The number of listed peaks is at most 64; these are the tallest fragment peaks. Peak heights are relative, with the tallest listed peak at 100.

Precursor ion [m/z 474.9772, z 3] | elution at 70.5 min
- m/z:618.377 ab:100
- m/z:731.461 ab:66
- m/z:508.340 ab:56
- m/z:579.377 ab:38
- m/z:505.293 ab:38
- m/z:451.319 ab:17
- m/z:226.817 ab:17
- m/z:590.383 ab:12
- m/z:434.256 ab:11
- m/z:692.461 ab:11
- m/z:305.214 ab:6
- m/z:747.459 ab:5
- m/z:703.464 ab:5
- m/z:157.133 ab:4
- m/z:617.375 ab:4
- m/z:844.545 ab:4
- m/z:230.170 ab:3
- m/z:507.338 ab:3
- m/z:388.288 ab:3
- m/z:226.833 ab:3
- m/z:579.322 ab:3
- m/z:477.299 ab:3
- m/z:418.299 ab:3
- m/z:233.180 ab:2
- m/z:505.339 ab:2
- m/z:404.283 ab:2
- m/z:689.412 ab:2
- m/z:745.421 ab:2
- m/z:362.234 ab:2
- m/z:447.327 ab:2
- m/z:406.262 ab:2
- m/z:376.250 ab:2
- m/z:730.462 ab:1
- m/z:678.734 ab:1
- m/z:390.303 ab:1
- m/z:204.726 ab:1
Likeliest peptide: (tmtpro)-EALILAGK(tmtpro)
Confidence in the match: very strong
Modified residues: a TMTpro tag on the N-terminus and a TMTpro tag on K8; Theoretical neutral mass: 1421.9103 Da; Precursor mass error: -0.4 ppm; Backbone bonds with an ion: 7 of 7; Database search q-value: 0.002; Observed mass: 1421.910 Da; Residues whose order the peaks leave open: none
Fragment assignments:
305.214: tag ion
406.262: a1
434.256: b1
451.319: y1
477.299: a2
505.293: b2
508.340: y2
579.377: y3
590.383: a3
618.377: b3
692.461: y4
703.464: a4
731.461: b4
844.545: b5

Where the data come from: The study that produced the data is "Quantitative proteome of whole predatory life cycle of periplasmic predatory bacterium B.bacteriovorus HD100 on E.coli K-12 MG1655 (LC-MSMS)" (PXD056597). Organism: Bdellovibrio bacteriovorus HD100. Experimental condition: strain: HD100 and K-12 MG1655; material: cell pellet; genotype: wild type; medium: Ca/HEPES buffer. Enzymatic digestion was performed using trypsin. Data were collected on Orbitrap Fusion Lumos.